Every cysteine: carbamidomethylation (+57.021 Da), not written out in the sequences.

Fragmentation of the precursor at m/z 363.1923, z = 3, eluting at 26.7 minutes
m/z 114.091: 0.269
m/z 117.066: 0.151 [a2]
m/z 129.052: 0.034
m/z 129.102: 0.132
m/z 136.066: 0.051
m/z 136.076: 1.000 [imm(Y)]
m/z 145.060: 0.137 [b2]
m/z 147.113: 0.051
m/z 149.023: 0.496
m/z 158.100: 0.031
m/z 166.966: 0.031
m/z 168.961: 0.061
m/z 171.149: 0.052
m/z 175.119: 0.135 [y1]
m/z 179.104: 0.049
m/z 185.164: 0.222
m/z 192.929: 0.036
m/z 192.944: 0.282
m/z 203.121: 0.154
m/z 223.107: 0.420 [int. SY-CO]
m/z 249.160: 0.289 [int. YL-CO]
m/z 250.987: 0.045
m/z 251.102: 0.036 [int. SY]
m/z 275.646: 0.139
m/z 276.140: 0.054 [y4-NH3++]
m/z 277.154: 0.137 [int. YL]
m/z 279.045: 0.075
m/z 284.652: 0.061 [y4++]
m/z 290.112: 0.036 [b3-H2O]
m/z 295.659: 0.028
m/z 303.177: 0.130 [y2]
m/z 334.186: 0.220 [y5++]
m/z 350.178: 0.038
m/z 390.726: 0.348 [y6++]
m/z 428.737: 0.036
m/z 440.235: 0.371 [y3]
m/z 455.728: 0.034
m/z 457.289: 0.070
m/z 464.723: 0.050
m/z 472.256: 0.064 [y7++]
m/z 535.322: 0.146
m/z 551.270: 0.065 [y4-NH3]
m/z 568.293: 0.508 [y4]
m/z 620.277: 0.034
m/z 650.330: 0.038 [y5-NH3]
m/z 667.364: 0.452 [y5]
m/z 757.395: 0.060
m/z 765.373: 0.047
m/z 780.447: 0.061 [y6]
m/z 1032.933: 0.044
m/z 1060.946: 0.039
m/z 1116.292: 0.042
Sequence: GSYLVQHQR (0.99)
Formula: C47H74N16O14
Monoisotopic mass: 1086.5570 Da
Mass error: -1.8 ppm
Explained intensity: 62%
Cleavages seen: 7 of 8
Measured neutral mass: 1086.555 Da

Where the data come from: Sample source (organism): Homo sapiens. How were the ions fragmented? By HCD.